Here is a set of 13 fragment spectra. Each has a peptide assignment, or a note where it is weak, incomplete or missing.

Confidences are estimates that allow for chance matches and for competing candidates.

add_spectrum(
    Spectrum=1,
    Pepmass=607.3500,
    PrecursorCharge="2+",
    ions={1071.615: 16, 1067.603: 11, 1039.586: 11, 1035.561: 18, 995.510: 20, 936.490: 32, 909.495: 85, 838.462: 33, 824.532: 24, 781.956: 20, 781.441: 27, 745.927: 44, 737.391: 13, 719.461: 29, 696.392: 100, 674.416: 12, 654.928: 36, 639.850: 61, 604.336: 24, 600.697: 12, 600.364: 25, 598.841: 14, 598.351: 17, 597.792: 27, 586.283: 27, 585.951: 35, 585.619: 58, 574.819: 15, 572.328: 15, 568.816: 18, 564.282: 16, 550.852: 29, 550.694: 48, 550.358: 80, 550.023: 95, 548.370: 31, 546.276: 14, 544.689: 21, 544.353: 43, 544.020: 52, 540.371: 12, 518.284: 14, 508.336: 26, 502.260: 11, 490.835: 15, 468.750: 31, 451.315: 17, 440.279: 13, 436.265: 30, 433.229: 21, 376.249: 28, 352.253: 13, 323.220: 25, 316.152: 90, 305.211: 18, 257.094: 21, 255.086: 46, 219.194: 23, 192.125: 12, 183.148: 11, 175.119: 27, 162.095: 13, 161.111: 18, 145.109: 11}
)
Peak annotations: none made
Putative peptide: none found

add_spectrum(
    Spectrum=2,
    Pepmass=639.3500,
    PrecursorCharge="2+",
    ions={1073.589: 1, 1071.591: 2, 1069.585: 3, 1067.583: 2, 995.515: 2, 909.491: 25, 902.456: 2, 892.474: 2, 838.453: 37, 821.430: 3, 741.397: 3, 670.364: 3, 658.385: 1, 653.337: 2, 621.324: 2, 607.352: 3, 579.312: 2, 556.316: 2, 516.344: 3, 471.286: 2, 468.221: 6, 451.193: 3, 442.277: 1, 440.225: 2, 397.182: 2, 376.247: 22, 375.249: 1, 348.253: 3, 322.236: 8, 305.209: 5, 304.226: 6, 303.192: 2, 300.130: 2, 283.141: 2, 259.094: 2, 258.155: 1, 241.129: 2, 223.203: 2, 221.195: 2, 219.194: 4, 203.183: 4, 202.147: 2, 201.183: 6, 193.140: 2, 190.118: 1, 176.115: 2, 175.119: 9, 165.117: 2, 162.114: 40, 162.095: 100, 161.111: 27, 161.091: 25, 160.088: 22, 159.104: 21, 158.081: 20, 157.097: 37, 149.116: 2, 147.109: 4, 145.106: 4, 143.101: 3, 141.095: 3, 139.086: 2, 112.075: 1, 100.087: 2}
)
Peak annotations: none made
Putative peptide: no confident match

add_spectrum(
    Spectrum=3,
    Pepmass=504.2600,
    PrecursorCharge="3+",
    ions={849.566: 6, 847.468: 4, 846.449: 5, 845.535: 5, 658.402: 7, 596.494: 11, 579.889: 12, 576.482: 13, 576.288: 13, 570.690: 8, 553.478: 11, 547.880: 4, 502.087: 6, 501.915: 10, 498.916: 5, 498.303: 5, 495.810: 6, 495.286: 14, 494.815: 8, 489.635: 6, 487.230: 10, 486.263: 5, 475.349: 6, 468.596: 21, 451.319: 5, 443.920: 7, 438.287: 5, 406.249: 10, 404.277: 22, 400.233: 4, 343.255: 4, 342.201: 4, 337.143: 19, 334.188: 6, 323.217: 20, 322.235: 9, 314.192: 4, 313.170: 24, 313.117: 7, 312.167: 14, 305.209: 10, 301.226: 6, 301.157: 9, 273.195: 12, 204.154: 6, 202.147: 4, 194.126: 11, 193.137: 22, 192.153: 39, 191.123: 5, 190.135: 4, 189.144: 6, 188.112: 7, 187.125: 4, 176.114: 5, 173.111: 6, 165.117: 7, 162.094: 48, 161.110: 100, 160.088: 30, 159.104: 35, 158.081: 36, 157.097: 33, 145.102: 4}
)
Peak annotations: none made
Putative peptide: none found

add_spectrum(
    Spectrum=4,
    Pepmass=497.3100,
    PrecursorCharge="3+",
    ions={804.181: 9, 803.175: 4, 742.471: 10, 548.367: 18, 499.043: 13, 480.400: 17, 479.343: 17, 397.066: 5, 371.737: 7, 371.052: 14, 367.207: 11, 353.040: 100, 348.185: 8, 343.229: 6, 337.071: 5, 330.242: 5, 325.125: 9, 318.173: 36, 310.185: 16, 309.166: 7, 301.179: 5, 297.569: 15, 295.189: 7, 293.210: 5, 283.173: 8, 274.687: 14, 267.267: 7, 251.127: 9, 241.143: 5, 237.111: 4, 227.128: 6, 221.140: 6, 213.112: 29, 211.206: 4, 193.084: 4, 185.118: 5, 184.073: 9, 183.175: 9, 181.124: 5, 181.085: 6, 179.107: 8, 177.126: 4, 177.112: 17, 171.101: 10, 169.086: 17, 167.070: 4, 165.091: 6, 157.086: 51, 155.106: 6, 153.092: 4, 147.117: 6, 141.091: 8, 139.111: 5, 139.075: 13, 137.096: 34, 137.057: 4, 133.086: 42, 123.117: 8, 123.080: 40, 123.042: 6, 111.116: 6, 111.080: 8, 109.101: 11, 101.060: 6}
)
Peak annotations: none made
Putative peptide: not identified

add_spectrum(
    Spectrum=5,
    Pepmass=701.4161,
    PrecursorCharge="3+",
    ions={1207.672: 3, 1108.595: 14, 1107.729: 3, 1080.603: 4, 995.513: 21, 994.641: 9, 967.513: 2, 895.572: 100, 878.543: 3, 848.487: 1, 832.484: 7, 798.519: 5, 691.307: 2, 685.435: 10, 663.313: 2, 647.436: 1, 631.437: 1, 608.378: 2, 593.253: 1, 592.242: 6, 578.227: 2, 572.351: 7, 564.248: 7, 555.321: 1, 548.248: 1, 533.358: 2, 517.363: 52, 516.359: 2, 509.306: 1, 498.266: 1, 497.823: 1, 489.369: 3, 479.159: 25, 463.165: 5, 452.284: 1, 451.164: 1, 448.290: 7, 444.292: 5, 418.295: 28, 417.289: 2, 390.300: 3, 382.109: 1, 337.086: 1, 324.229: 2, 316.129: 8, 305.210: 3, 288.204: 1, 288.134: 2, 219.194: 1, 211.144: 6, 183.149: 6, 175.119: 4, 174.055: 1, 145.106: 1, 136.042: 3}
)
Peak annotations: none made
Putative peptide: no peptide assigned

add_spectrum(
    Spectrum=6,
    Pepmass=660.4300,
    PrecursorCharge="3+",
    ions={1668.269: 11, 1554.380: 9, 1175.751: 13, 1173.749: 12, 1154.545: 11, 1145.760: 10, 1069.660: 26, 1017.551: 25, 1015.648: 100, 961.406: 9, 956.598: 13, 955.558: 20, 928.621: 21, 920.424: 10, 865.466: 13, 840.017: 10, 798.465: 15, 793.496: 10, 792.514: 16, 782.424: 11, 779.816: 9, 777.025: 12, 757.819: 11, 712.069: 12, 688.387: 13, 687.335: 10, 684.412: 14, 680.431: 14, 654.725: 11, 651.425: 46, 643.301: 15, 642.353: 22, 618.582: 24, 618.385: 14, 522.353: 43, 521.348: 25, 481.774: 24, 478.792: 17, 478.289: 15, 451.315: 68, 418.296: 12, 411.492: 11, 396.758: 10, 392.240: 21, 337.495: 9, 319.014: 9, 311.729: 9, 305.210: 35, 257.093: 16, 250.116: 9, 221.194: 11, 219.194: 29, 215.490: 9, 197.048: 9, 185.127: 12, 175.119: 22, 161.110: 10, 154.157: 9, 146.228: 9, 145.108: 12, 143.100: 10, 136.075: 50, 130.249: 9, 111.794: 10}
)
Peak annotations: none made
Putative peptide: no reliable match

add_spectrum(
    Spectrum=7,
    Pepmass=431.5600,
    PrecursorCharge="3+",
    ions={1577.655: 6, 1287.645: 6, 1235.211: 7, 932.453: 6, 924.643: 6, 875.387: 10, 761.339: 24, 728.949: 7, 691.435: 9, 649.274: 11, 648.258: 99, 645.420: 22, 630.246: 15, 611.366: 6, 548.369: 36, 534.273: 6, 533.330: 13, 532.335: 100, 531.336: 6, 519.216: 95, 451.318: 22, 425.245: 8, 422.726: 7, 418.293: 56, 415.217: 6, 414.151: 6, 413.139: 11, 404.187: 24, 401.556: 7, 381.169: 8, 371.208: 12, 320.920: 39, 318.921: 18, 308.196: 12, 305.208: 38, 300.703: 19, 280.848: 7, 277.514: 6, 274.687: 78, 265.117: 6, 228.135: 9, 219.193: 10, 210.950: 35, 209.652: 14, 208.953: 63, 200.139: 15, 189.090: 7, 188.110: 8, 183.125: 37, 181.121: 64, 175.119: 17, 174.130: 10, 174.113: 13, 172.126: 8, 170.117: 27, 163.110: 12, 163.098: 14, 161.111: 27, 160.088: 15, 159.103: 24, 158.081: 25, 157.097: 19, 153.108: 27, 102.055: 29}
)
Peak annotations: 175.119 = y1, 404.187 = y3, 519.216 = y4, 648.258 = y5, 761.339 = y6, 381.169 = y6++, 875.387 = y7, 418.293 = b1, 532.335 = b2, 645.420 = b3, 630.246 = y5-H2O, 102.055 = Imm-E
Putative peptide: (+304.21)-LNLEDNDR
Conf.: 90%
Also possible: -
Calculated mass: 1291.6675 Da | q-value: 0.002 | Order not shown by the fragments: N6-D7

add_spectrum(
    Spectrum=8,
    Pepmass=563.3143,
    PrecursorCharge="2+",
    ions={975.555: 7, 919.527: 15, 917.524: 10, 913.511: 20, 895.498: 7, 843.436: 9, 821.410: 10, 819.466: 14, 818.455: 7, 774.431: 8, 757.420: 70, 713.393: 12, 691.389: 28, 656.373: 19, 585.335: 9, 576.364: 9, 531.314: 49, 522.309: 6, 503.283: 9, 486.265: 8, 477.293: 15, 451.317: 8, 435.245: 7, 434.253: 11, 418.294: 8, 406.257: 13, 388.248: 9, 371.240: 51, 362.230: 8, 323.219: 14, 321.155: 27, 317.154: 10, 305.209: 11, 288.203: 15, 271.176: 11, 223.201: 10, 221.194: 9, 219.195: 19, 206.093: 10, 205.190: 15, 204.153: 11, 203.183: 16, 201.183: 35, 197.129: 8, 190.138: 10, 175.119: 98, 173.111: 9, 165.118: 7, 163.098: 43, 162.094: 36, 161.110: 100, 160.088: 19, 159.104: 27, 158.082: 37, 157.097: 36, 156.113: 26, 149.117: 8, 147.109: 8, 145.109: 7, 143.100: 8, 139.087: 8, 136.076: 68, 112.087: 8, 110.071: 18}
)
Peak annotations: 175.119 = y1, 288.203 = y2, 435.245 = y3, 406.257 = b1, 477.293 = b2, 576.364 = b3, 691.389 = b4, 271.176 = y2-NH3, 371.240 = y3-CH4SO, 486.265 = y4-CH4SO, 585.335 = y5-CH4SO, 656.373 = y6-CH4SO, 774.431 = b5-CH4SO, 531.314 = p-CH4SO++, 112.087 = Imm-R-NH3, 305.209 = intact tag
Putative peptide: (+304.21)-TAVDM(+15.99)IR
Conf.: 80%
Also possible: -

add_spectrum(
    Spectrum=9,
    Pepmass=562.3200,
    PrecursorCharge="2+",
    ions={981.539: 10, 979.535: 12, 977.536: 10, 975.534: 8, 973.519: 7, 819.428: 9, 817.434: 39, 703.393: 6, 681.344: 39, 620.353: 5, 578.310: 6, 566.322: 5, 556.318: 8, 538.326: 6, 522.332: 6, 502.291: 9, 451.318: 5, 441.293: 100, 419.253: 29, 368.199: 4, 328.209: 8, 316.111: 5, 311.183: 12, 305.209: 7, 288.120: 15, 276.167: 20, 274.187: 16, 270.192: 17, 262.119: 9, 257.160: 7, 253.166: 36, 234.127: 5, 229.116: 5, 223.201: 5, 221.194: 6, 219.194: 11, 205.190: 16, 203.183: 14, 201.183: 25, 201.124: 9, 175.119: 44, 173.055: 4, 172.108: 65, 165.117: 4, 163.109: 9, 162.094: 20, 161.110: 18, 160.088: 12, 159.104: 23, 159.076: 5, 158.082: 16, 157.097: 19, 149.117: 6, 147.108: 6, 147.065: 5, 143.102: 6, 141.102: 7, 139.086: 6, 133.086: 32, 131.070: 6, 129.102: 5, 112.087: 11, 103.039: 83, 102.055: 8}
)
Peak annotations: none made
Putative peptide: no confident match

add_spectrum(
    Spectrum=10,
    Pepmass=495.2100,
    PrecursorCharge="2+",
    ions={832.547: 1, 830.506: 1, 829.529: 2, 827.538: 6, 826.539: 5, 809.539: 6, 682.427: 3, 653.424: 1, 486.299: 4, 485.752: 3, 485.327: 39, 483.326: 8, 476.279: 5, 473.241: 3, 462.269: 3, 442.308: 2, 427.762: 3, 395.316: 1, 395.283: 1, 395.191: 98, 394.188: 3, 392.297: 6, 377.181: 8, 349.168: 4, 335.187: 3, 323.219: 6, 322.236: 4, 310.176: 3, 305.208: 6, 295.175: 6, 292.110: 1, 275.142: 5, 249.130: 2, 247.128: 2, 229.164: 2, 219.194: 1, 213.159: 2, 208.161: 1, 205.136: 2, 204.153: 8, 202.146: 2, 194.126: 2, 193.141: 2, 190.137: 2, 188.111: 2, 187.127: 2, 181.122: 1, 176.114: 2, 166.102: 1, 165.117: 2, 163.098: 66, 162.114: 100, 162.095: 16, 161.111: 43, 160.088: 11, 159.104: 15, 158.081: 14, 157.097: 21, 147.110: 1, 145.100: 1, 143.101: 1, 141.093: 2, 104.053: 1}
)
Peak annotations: none made
Putative peptide: none found

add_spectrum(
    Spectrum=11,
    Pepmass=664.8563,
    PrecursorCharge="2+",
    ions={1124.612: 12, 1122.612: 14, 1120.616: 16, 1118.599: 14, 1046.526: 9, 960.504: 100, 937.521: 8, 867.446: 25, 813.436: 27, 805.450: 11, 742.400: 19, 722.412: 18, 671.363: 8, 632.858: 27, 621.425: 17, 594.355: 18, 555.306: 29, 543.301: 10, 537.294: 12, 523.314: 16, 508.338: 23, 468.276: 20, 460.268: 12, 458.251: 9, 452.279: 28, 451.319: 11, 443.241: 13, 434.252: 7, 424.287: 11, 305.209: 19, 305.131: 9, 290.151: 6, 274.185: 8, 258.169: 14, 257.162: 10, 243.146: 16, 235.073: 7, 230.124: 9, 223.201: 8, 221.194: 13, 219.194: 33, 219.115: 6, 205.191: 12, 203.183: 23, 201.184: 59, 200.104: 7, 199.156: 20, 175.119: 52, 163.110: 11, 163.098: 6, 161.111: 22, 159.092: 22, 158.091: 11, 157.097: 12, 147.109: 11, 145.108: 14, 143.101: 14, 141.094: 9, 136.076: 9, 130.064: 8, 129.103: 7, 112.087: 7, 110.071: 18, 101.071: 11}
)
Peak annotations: 175.119 = y1, 274.185 = y2, 460.268 = y3, 452.279 = b1, 523.314 = b2, 594.355 = b3, 722.412 = b4, 158.091 = y1-NH3, 257.162 = y2-NH3, 443.241 = y3-NH3, 543.301 = y4-CH4SO, 671.363 = y5-CH4SO, 742.400 = y6-CH4SO, 813.436 = y7-CH4SO, 805.450 = b5-CH4SO, 424.287 = a1, 632.858 = p-CH4SO++, 101.071 = Imm-Q, 112.087 = Imm-R-NH3, 159.092 = Imm-W
Putative peptide: (+304.21)-FAAQM(+15.99)WVR
Conf.: 95%
Also possible: -
Calculated mass: 1327.7014 Da | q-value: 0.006 | Order not shown by the fragments: none

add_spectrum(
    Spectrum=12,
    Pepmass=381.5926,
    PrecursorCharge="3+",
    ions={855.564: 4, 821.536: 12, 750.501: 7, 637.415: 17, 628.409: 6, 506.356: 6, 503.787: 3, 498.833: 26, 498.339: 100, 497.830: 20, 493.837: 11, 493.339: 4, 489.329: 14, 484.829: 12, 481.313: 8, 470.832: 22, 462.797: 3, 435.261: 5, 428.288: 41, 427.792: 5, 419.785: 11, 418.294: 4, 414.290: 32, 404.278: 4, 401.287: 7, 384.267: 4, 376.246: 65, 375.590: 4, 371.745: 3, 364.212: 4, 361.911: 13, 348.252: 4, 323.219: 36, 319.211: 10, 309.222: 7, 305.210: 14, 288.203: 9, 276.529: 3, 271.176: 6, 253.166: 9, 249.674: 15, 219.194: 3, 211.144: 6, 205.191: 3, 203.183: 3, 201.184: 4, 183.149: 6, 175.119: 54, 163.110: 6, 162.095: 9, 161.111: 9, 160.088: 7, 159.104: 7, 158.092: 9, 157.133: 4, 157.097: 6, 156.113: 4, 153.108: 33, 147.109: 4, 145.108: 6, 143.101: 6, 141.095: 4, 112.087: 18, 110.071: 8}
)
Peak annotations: 175.119 = y1, 288.203 = y2, 401.287 = y3, 498.339 = y4, 249.674 = y4++, 384.267 = y6++, 376.246 = b1, 489.329 = b2, 323.219 = b3++, 371.745 = b4++, 855.564 = b5, 428.288 = b5++, 484.829 = b6++, 158.092 = y1-NH3, 271.176 = y2-NH3, 481.313 = y4-NH3, 637.415 = y5-NH3, 319.211 = y5-NH3++, 750.501 = y6-NH3, 628.409 = b3-NH3, 348.252 = a1, 375.590 = p-H2O+++, 183.149 = internal-PL-CO, 211.144 = internal-PL, 112.087 = Imm-R-NH3, 305.210 = intact tag
Putative peptide: (+304.21)-ALRPLIR
Conf.: 45%
Also possible: (+304.21)-AIRPIIR, 45%

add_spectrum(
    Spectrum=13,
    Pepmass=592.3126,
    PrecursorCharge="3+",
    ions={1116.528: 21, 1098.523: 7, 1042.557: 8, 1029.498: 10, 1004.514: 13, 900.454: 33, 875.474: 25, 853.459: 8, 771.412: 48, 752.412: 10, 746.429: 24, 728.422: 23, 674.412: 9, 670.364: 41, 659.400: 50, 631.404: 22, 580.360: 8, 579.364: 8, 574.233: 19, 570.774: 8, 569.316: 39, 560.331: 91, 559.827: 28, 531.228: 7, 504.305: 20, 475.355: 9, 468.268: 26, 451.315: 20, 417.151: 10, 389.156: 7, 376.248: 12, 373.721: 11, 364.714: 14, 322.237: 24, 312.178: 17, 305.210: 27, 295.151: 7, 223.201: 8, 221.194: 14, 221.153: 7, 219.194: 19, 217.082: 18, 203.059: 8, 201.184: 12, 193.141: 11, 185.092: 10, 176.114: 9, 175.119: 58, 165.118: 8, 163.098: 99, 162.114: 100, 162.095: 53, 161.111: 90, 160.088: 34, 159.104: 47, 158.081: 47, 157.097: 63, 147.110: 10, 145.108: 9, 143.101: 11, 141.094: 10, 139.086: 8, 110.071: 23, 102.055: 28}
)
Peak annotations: 451.315 = y1, 580.360 = y2, 752.412 = y4, 853.459 = y5, 376.248 = b1, 504.305 = b2, 674.412 = b4, 570.774 = y8-H2O++, 102.055 = Imm-E, 305.210 = intact tag
Putative peptide: (+304.21)-AQLGTM(+15.99)TGDEK(+304.21)
Conf.: 55%
Also possible: -

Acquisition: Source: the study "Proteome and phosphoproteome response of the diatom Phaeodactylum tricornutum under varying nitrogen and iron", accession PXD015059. Origin (species): Phaeodactylum tricornutum. Protein cleavage by trypsin. Mass spectrometer: LTQ Orbitrap Velos.